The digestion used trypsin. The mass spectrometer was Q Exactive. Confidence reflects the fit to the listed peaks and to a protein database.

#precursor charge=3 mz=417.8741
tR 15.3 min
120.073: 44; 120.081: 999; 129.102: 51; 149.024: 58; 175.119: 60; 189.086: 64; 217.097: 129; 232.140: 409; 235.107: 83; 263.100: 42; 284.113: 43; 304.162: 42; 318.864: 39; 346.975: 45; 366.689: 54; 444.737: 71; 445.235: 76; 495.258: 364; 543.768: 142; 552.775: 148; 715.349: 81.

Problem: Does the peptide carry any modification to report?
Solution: No, nothing to report.

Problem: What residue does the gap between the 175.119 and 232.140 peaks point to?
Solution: The two peaks differ by 57.021; this matches glycine (G), residue mass 57.021.

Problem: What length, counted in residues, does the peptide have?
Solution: 11 residues.

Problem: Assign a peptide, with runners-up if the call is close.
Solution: FDTGVTQRDGR [99%]

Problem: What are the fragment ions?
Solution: imm F = 120.081, y2 = 232.140, y9^2 = 495.258, y10^2 = 552.775, y10-H2O^2 = 543.768, a2 = 235.107, y6-NH3 = 715.349, y8^2 M+1 = 445.235, y8^2 = 444.737, y1 = 175.119, y6^2 = 366.689, b2 = 263.100

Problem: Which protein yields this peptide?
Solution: Multicopper oxidase abr1 (abr1, Q4WZB4, Aspergillus fumigatus), residues 350 to 360.

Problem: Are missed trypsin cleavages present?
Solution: 1, located after R8.